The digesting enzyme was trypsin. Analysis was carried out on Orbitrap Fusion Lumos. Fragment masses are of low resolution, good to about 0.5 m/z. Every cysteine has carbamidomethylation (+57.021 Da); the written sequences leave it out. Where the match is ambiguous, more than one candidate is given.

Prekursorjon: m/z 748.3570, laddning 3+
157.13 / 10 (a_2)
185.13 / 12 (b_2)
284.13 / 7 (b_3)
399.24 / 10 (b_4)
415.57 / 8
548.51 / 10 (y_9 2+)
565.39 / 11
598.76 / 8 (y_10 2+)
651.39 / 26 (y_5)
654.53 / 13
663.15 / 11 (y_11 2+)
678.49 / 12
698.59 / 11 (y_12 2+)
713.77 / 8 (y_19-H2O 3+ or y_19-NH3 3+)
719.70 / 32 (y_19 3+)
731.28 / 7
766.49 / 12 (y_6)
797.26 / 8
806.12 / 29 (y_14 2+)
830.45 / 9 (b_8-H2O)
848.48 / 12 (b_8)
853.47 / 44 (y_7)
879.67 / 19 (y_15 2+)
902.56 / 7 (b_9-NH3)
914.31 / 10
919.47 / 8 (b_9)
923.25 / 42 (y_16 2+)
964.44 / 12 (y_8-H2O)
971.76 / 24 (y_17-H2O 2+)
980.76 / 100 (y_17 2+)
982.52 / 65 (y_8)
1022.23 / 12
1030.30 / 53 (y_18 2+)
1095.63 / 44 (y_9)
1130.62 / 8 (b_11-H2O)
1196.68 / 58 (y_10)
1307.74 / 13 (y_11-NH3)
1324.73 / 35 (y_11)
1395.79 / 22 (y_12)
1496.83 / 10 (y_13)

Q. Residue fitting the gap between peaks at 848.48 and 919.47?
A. Gap: 70.99 | Match: alanine (A) | Residue mass: 71.04

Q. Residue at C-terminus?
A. R = arginine.

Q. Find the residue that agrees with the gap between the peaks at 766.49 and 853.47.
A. A difference of 86.98 is observed; it matches serine (S), residue mass 87.03.

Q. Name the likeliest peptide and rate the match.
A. {"SPVDSFNTAQTLESDGQKYR": 0.99}

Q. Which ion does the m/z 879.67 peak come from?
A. Ion y_15 2+ is the peak at m/z 879.67: the last 15 residues (FNTAQTLESDGQKYR), charge 2+.

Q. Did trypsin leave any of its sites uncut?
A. Missed cleavage count: 1; located after K18.

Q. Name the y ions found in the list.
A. y5, y6, y7, y8, y9, y10, y11, y12, y13, y14, y15, y16, y17, y18 and y19.

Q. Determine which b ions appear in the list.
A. b2, b3, b4, b8 and b9.